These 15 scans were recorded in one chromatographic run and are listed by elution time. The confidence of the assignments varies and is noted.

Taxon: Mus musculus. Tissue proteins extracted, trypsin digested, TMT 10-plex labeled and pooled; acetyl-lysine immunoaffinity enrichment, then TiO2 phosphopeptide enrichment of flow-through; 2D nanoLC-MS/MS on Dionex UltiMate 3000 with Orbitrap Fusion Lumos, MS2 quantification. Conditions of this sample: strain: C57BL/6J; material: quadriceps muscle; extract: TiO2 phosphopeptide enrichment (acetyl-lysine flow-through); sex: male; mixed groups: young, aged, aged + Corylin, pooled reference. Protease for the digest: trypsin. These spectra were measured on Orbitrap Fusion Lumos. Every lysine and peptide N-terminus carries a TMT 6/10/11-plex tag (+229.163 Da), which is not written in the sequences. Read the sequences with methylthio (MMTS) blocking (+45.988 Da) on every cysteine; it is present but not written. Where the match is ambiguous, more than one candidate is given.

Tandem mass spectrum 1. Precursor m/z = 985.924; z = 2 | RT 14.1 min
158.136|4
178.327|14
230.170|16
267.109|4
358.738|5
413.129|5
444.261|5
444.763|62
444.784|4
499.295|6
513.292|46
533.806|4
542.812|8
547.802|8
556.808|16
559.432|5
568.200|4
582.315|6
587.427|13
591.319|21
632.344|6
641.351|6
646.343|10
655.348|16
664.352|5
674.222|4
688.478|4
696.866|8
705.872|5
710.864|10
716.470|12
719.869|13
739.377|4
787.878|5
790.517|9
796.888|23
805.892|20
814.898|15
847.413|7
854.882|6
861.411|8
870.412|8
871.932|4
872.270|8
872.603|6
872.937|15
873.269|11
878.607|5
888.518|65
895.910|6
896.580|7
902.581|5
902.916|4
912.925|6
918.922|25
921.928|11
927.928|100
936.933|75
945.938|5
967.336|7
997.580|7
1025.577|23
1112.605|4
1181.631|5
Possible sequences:
1. KEGDHSS(+79.97)QEGDED (confidence 0.98)
Monoisotopic mass: 1969.8308 Da
Bonds covered: 6 of 12
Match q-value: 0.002
Peptide ends: one end was not made by the enzyme
Residues whose order the peaks leave open: G3-D4, S7-D11, E12-D13
Peak labels: 587.427 -> b1; 716.470 -> b2; 888.518 -> b4; 1025.577 -> b5; 1112.605 -> b6; 556.808 -> b6²⁺; 854.882 -> b11²⁺; 674.222 -> y6-H2O; 547.802 -> b6-H2O²⁺; 1181.631 -> b7-H3PO4; 591.319 -> b7-H3PO4²⁺; 655.348 -> b8-H3PO4²⁺; 719.869 -> b9-H3PO4²⁺; 805.892 -> b11-H3PO4²⁺; 870.412 -> b12-H3PO4²⁺; 559.432 -> a1; 688.478 -> a2; 997.580 -> a5; 936.933 -> prec-H3PO4²⁺; 230.170 -> whole tag

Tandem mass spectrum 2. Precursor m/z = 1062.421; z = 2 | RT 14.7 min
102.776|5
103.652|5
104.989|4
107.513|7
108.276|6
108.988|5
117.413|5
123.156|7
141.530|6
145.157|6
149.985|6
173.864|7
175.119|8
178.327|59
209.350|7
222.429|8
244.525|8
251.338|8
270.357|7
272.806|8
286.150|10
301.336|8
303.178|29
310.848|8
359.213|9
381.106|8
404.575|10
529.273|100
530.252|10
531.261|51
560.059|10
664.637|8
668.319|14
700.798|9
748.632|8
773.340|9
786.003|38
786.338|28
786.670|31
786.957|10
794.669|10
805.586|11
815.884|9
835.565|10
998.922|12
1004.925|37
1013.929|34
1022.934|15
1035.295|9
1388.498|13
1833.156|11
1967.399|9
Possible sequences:
1. EGDHSS(+79.97)QEGDEDPEQR (confidence 0.45)
2. EGDHS(+79.97)SQEGDEDPEQR (confidence 0.45)
Peak labels for the first candidate: 175.119 -> y1; 303.178 -> y2; 529.273 -> y4; 773.340 -> y6; 359.213 -> b1; 531.261 -> b3; 668.319 -> b4; 286.150 -> y2-NH3

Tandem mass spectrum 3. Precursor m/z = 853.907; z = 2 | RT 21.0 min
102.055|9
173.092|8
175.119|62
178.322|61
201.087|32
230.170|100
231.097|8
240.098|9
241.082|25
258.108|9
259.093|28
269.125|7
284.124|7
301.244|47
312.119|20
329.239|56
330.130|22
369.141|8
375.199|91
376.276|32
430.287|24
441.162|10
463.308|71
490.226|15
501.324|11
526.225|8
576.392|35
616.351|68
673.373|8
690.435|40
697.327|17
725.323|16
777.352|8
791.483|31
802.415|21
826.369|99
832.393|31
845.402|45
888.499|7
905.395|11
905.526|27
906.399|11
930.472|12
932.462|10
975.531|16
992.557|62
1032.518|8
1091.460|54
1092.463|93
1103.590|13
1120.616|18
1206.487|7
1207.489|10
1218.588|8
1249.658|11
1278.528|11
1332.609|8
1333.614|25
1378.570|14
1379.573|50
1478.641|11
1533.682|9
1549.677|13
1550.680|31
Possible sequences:
1. VTADGEQTGQ(+0.98)DAER (confidence 0.90)
Monoisotopic mass: 1705.7958 Da
Bonds covered: 10 of 13
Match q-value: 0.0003
Residues whose order the peaks leave open: T8-Q10, A12-E13
Peak labels: 175.119 -> y1; 375.199 -> y3; 490.226 -> y4; 905.395 -> y8; 1091.460 -> y10; 1206.487 -> y11; 1378.570 -> y13; 329.239 -> b1; 430.287 -> b2; 501.324 -> b3; 616.351 -> b4; 673.373 -> b5; 802.415 -> b6; 930.472 -> b7; 1332.609 -> b11; 301.244 -> a1; 102.055 -> imm(E); 230.170 -> whole tag; 906.399 -> y8+i; 1207.489 -> y11+i

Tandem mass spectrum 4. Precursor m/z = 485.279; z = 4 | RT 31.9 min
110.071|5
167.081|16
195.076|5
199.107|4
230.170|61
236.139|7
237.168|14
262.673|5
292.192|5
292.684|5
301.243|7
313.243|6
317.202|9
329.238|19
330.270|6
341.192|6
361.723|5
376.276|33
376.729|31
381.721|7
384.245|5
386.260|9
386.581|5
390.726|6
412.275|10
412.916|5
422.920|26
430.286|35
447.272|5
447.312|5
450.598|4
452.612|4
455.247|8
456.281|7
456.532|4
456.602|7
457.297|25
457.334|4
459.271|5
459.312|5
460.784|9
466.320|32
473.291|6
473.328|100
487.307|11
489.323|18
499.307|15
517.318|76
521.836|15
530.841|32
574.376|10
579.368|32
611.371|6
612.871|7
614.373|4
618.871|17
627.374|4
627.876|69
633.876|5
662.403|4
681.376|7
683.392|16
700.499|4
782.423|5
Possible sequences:
1. VTSPS(+79.97)PQ(+0.98)KTPK (confidence 0.90)
Monoisotopic mass: 1937.0843 Da
Bonds covered: 10 of 10
Residues whose order the peaks leave open: none
Peak labels: 376.276 -> y1; 473.328 -> y2; 237.168 -> y2²⁺; 574.376 -> y3; 466.320 -> y4²⁺; 530.841 -> y5²⁺; 579.368 -> y6²⁺; 386.581 -> y6³⁺; 329.238 -> b1; 430.286 -> b2; 517.318 -> b3; 614.373 -> b4; 521.836 -> y5-H2O²⁺; 662.403 -> y8-H3PO4²⁺; 412.275 -> b2-H2O; 499.307 -> b3-H2O; 683.392 -> b5-H3PO4; 633.876 -> b8-H3PO4²⁺; 301.243 -> a1; 489.323 -> a3; 460.784 -> prec-H3PO4⁴⁺; 199.107 -> internal TP; 459.312 -> internal KT; 487.307 -> internal Q(+0.98)K; 230.170 -> whole tag

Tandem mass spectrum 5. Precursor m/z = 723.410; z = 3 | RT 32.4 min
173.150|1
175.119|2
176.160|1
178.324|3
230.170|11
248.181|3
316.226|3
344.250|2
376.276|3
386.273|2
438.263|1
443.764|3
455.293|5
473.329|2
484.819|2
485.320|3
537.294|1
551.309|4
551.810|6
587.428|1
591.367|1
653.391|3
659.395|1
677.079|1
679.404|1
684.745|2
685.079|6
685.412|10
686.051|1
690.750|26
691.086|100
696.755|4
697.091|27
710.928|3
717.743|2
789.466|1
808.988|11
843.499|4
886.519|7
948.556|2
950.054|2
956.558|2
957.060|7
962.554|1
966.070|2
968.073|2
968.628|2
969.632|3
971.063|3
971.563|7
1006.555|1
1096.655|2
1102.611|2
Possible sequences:
1. KLAQS(+79.97)PEEDKVR via the M+1 peak (confidence 0.80)
2. another sequence or form (confidence 0.20)
Peak labels: 175.119 -> y1; 316.226 -> y3²⁺; 438.263 -> y5²⁺; 551.309 -> y7²⁺; 587.428 -> b1; 968.628 -> b5-H3PO4; 484.819 -> b5-H3PO4²⁺; 230.170 -> whole tag; 485.320 -> b5-H3PO4²⁺+i; 551.810 -> y7²⁺+i; 969.632 -> b5-H3PO4+i

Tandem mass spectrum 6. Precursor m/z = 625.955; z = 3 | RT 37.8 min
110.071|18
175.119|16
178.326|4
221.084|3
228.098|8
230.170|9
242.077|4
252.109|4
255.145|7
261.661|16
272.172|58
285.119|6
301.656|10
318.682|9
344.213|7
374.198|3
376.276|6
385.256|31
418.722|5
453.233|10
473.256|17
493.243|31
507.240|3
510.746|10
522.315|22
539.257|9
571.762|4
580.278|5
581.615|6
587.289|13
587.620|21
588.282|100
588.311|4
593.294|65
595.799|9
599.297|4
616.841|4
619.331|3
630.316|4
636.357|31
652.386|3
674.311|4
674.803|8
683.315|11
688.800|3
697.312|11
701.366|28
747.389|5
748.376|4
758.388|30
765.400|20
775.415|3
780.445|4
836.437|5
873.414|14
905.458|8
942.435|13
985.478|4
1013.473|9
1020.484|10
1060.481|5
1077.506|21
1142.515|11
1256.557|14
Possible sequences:
1. NEDLGDS(+79.97)AENHLPR (confidence 0.99)
Monoisotopic mass: 1874.8363 Da
Bonds covered: 13 of 13
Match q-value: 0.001
Peptide ends: one end was not made by the enzyme
Residues whose order the peaks leave open: none
Peak labels: 175.119 -> y1; 272.172 -> y2; 385.256 -> y3; 522.315 -> y4; 261.661 -> y4²⁺; 636.357 -> y5; 318.682 -> y5²⁺; 765.400 -> y6; 836.437 -> y7; 418.722 -> y7²⁺; 344.213 -> b1; 473.256 -> b2; 588.282 -> b3; 701.366 -> b4; 758.388 -> b5; 873.414 -> b6; 255.145 -> y2-NH3; 619.331 -> y5-NH3; 747.389 -> y6-H2O; 748.376 -> y6-NH3; 374.198 -> y6-H2O²⁺; 905.458 -> y8-H3PO4; 453.233 -> y8-H3PO4²⁺; 1020.484 -> y9-H3PO4; 510.746 -> y9-H3PO4²⁺; 1077.506 -> y10-H3PO4; 539.257 -> y10-H3PO4²⁺; 595.799 -> y11-H3PO4²⁺; 942.435 -> b7-H3PO4; 1013.473 -> b8-H3PO4; 1142.515 -> b9-H3PO4; 1256.557 -> b10-H3PO4; 697.312 -> b11-H3PO4²⁺; 593.294 -> prec-H3PO4³⁺; 252.109 -> internal NH; 110.071 -> imm(H); 230.170 -> whole tag

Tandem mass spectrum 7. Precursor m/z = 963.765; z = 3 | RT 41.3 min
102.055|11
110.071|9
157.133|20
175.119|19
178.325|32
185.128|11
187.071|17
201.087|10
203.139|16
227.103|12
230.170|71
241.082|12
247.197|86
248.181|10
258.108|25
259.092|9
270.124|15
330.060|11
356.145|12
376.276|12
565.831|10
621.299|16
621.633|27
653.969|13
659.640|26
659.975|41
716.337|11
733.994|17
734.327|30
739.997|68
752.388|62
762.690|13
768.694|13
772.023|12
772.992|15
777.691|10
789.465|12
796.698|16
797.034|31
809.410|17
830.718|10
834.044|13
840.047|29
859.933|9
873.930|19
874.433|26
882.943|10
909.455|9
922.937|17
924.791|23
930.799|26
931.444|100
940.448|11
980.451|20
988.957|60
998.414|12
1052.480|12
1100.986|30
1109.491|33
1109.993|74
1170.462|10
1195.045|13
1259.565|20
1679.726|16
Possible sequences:
1. EKREEEEDNEDDGS(+79.97)DLGEALA via the M+1 peak (confidence 0.90)
Monoisotopic mass: 2887.2650 Da
Bonds covered: 7 of 20
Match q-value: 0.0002
Residues whose order the peaks leave open: E1-E5, E6-D8, G13-A19, L20-A21
Peak labels: 203.139 -> y2; 565.831 -> b5²⁺; 752.388 -> b8²⁺; 809.410 -> b9²⁺; 873.930 -> b10²⁺; 931.444 -> b11²⁺; 988.957 -> b12²⁺; 185.128 -> y2-H2O; 922.937 -> b11-NH3²⁺; 980.451 -> b12-NH3²⁺; 1109.491 -> b15-H3PO4²⁺; 258.108 -> internal GEA; 102.055 -> imm(E); 230.170 -> whole tag; 874.433 -> b10²⁺+i; 1109.993 -> b15-H3PO4²⁺+i

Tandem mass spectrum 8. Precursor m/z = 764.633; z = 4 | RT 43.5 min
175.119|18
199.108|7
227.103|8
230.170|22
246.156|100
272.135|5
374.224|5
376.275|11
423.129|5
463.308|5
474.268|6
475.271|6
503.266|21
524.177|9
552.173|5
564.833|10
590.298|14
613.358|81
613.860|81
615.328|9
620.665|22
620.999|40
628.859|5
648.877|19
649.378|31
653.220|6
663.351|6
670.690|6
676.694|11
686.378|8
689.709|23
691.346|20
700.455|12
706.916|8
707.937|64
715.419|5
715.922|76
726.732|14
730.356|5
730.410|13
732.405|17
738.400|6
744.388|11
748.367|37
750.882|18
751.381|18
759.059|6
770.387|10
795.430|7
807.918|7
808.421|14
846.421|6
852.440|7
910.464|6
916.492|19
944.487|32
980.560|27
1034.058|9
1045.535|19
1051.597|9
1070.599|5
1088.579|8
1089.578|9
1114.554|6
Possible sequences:
1. GSESTGPVTCRDEYAPPKAELDAR via the M+2 peak (confidence 0.99)
Monoisotopic mass: 3052.5000 Da
Bonds covered: 16 of 23
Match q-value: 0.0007
Residues whose order the peaks leave open: G1-S2, P7-V8, D12-E13, P17-E20, L21-D22
Peak labels: 175.119 -> y1; 246.156 -> y2; 474.268 -> y4; 564.833 -> y8²⁺; 613.358 -> y9²⁺; 648.877 -> y10²⁺; 730.410 -> y11²⁺; 852.440 -> y13²⁺; 620.665 -> y14³⁺; 374.224 -> b2; 503.266 -> b3; 590.298 -> b4; 691.346 -> b5; 748.367 -> b6; 944.487 -> b8; 1045.535 -> b9; 730.356 -> b6-H2O; 475.271 -> a3; 663.351 -> a5; 916.492 -> a8; 230.170 -> whole tag; 613.860 -> y9²⁺+i; 620.999 -> y14³⁺+i; 649.378 -> y10²⁺+i

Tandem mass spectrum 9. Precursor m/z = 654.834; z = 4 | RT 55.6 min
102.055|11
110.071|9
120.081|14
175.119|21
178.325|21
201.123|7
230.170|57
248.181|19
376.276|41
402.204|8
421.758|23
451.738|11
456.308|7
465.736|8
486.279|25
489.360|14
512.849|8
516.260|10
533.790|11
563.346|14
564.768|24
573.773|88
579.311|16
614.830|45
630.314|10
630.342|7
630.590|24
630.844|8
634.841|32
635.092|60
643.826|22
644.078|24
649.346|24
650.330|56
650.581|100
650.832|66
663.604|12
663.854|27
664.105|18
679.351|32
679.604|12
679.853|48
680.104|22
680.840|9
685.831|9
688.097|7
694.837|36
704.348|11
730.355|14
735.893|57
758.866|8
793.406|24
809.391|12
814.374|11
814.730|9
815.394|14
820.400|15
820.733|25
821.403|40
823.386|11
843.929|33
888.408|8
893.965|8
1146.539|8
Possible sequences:
1. TRY(+79.97)TVTDLQ(+0.98)AGEEYKFR (confidence 0.90)
Monoisotopic mass: 2615.3038 Da
Bonds covered: 11 of 16
Residues whose order the peaks leave open: T1-Y3, T4-V5, Y14-F16
Peak labels: 175.119 -> y1; 421.758 -> y4²⁺; 486.279 -> y5²⁺; 579.311 -> y7²⁺; 614.830 -> y8²⁺; 679.351 -> y9²⁺; 735.893 -> y10²⁺; 793.406 -> y11²⁺; 843.929 -> y12²⁺; 730.355 -> b3; 465.736 -> b5²⁺; 516.260 -> b6²⁺; 1146.539 -> b7; 573.773 -> b7²⁺; 630.314 -> b8²⁺; 694.837 -> b9²⁺; 758.866 -> b11²⁺; 823.386 -> b12²⁺; 814.730 -> b16³⁺; 814.374 -> b4-NH3; 564.768 -> b7-H2O²⁺; 685.831 -> b9-H2O²⁺; 630.342 -> prec-H3PO4⁴⁺; 650.330 -> prec-H2O⁴⁺; 650.581 -> prec-NH3⁴⁺; 201.123 -> internal TV; 102.055 -> imm(E); 120.081 -> imm(F); 230.170 -> whole tag; 650.832 -> prec-NH3⁴⁺+i; 679.853 -> y9²⁺+i

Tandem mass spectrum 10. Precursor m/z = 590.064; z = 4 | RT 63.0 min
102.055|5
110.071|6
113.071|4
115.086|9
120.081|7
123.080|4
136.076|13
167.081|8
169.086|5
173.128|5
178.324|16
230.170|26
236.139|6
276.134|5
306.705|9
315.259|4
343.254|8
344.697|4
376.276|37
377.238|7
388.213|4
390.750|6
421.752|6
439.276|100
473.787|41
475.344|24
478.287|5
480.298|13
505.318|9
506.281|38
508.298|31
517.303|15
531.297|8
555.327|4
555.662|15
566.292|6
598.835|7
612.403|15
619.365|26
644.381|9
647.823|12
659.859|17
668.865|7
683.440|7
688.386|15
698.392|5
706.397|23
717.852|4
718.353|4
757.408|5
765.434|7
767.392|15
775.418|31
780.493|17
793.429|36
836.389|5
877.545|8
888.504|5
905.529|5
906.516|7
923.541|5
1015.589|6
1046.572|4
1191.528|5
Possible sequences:
1. FELSSLRYSS(+79.97)PPAHVK via the M+1 peak (confidence 0.95)
Monoisotopic mass: 2355.2394 Da
Bonds covered: 14 of 15
Residues whose order the peaks leave open: S9-S10
Peak labels: 376.276 -> y1; 475.344 -> y2; 612.403 -> y3; 306.705 -> y3²⁺; 683.440 -> y4; 780.493 -> y5; 390.750 -> y5²⁺; 877.545 -> y6; 439.276 -> y6²⁺; 566.292 -> y8²⁺; 647.823 -> y9²⁺; 377.238 -> b1; 506.281 -> b2; 619.365 -> b3; 706.397 -> b4; 793.429 -> b5; 906.516 -> b6; 473.787 -> y7-H3PO4²⁺; 517.303 -> y8-H3PO4²⁺; 598.835 -> y9-H3PO4²⁺; 688.386 -> b4-H2O; 775.418 -> b5-H2O; 888.504 -> b6-H2O; 478.287 -> a2; 765.434 -> a5; 102.055 -> imm(E); 110.071 -> imm(H); 120.081 -> imm(F); 136.076 -> imm(Y); 230.170 -> whole tag

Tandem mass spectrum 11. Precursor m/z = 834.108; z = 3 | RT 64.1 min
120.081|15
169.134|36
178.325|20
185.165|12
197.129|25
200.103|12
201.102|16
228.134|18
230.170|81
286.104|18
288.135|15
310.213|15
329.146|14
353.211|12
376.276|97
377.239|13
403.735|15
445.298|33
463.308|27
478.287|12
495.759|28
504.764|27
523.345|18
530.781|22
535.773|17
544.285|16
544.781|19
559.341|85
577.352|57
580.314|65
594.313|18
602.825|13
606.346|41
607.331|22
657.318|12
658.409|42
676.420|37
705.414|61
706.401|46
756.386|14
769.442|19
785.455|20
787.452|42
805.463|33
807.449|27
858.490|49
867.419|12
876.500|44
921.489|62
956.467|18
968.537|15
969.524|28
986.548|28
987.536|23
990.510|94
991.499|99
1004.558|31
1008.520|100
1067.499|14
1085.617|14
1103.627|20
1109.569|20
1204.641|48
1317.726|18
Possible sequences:
1. FTQVTDSPVLVQAQ(+0.98)VNS(+79.97)K (confidence 0.90)
Monoisotopic mass: 2499.3028 Da
Bonds covered: 12 of 17
Residues whose order the peaks leave open: T5-D6, P8-V9, V11-Q12, A13-Q14, N16-S17
Peak labels: 376.276 -> y1; 657.318 -> y3; 756.386 -> y4; 956.467 -> y6; 377.239 -> b1; 478.287 -> b2; 606.346 -> b3; 705.414 -> b4; 921.489 -> b6; 1008.520 -> b7; 1204.641 -> b9; 1317.726 -> b10; 445.298 -> y2-H3PO4; 559.341 -> y3-H3PO4; 658.409 -> y4-H3PO4; 787.452 -> y5-H3PO4; 867.419 -> y5-H2O; 858.490 -> y6-H3PO4; 986.548 -> y7-H3PO4; 1067.499 -> y7-NH3; 1085.617 -> y8-H3PO4; 990.510 -> b7-H2O; 991.499 -> b7-NH3; 169.134 -> internal PV-CO; 197.129 -> internal PV; 200.103 -> internal QA; 228.134 -> internal QV; 310.213 -> internal PVL; 329.146 -> internal QAQ(+0.98); 120.081 -> imm(F); 230.170 -> whole tag

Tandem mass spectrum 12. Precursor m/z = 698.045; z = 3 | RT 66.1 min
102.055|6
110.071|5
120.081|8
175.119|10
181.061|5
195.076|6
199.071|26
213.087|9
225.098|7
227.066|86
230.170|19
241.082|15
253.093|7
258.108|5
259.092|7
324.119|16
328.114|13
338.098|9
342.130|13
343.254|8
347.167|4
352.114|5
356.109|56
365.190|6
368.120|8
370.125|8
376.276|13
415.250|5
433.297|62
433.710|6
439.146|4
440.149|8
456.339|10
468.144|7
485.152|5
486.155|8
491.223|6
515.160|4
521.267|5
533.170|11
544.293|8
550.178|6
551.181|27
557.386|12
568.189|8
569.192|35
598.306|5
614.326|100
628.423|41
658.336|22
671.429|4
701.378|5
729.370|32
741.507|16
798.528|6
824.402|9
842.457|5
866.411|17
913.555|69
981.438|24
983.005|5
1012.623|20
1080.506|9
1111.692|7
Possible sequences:
1. LITAIGDVVN(+0.98)HDPAVGDR (confidence 0.99)
Monoisotopic mass: 2091.1163 Da
Bonds covered: 13 of 17
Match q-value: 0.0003
Residues whose order the peaks leave open: H11-D12, P13-V15, G16-D17
Peak labels: 175.119 -> y1; 347.167 -> y3; 614.326 -> y6; 866.411 -> y8; 433.710 -> y8²⁺; 981.438 -> y9; 491.223 -> y9²⁺; 1080.506 -> y10; 343.254 -> b1; 456.339 -> b2; 557.386 -> b3; 628.423 -> b4; 741.507 -> b5; 798.528 -> b6; 913.555 -> b7; 1012.623 -> b8; 1111.692 -> b9; 368.120 -> internal N(+0.98)HD; 110.071 -> imm(H); 230.170 -> whole tag

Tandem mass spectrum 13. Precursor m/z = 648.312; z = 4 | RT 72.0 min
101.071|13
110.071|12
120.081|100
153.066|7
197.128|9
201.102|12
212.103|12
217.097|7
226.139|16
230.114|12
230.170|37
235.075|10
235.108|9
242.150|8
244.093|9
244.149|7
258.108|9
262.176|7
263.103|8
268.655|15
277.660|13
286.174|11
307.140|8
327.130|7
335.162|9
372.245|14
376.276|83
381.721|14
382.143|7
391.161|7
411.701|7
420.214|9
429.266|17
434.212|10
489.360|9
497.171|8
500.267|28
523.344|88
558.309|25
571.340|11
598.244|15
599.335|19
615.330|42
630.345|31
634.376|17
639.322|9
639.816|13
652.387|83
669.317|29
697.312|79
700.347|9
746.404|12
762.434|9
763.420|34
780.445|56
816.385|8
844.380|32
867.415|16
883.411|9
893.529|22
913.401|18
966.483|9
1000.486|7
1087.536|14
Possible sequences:
1. SS(+79.97)NVFSM(+15.99)FDQTQIQEFK (confidence 0.80)
2. S(+79.97)SNVFSM(+15.99)FDQTQIQEFK (confidence 0.20)
Peak labels for the first candidate: 376.276 -> y1; 523.344 -> y2; 262.176 -> y2²⁺; 652.387 -> y3; 780.445 -> y4; 893.529 -> y5; 598.244 -> b3; 697.312 -> b4; 844.380 -> b5; 634.376 -> y3-H2O; 762.434 -> y4-H2O; 763.420 -> y4-NH3; 381.721 -> y4-H2O²⁺; 500.267 -> b3-H3PO4; 599.335 -> b4-H3PO4; 746.404 -> b5-H3PO4; 913.401 -> b6-H2O; 669.317 -> a4; 816.385 -> a5; 212.103 -> internal QT-H2O; 217.097 -> internal FS-H2O; 230.114 -> internal QT; 235.075 -> internal SM(+15.99); 235.108 -> internal FS; 242.150 -> internal QI; 244.093 -> internal DQ; 258.108 -> internal QE; 263.103 -> internal FD; 382.143 -> internal FSM(+15.99); 391.161 -> internal FDQ; 497.171 -> internal SM(+15.99)FD; 101.071 -> imm(Q); 120.081 -> imm(F); 230.170 -> whole tag

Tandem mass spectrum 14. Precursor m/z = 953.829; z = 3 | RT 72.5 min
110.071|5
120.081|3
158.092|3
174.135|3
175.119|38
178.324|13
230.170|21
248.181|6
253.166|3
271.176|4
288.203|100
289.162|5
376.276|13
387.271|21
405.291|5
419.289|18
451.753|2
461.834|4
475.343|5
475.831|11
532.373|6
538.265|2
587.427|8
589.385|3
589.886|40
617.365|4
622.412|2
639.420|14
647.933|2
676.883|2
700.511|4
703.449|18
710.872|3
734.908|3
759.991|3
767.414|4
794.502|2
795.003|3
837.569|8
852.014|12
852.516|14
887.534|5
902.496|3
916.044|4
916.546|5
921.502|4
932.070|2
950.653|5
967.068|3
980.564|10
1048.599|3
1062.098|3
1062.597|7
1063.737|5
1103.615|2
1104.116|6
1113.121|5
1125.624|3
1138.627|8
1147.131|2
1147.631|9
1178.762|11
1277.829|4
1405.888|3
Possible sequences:
1. KLHIIDVQLS(+79.97)DAGEYTCVLR via the M+2 peak (confidence 0.98)
Monoisotopic mass: 2856.4685 Da
Bonds covered: 12 of 19
Residues whose order the peaks leave open: S10-C17
Peak labels: 175.119 -> y1; 288.203 -> y2; 387.271 -> y3; 587.427 -> b1; 700.511 -> b2; 837.569 -> b3; 419.289 -> b3²⁺; 950.653 -> b4; 475.831 -> b4²⁺; 1063.737 -> b5; 532.373 -> b5²⁺; 1178.762 -> b6; 589.886 -> b6²⁺; 1277.829 -> b7; 639.420 -> b7²⁺; 1405.888 -> b8; 703.449 -> b8²⁺; 759.991 -> b9²⁺; 158.092 -> y1-NH3; 271.176 -> y2-NH3; 794.502 -> b10-H3PO4²⁺; 852.014 -> b11-H3PO4²⁺; 887.534 -> b12-H3PO4²⁺; 916.044 -> b13-H3PO4²⁺; 980.564 -> b14-H3PO4²⁺; 1062.098 -> b15-H3PO4²⁺; 110.071 -> imm(H); 230.170 -> whole tag; 795.003 -> b10-H3PO4²⁺+i; 852.516 -> b11-H3PO4²⁺+i; 916.546 -> b13-H3PO4²⁺+i; 1062.597 -> b15-H3PO4²⁺+i

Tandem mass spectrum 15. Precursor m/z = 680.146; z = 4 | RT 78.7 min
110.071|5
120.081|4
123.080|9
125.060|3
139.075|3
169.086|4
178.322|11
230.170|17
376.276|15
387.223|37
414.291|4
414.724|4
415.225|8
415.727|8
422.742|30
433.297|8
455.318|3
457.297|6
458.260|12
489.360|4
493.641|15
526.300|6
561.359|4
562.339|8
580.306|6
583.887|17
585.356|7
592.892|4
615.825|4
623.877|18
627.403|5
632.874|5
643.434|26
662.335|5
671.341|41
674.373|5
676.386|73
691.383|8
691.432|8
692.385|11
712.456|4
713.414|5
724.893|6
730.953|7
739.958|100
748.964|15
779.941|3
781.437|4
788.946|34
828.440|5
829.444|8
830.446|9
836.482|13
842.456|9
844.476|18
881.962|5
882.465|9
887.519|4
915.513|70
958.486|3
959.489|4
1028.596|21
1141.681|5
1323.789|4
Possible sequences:
1. LAFDPAALLPGASPKS(+79.97)PGLK (confidence 0.98)
Monoisotopic mass: 2716.5537 Da
Bonds covered: 11 of 19
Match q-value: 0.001
Peptide ends: one end was not made by the enzyme
Residues whose order the peaks leave open: L1-A2, P5-A6, P10-S13, P14-S16, P17-G18
Peak labels: 376.276 -> y1; 489.360 -> y2; 643.434 -> y4; 632.874 -> y7²⁺; 788.946 -> y11²⁺; 526.300 -> y11³⁺; 414.291 -> b2; 561.359 -> b3; 676.386 -> b4; 844.476 -> b6; 915.513 -> b7; 1028.596 -> b8; 1141.681 -> b9; 712.456 -> y5-H3PO4; 583.887 -> y7-H3PO4²⁺; 627.403 -> y8-H3PO4²⁺; 691.432 -> y10-H3PO4²⁺; 739.958 -> y11-H3PO4²⁺; 779.941 -> y11-H2O²⁺; 836.482 -> y12-H2O²⁺; 887.519 -> a7; 455.318 -> internal PK; 120.081 -> imm(F); 230.170 -> whole tag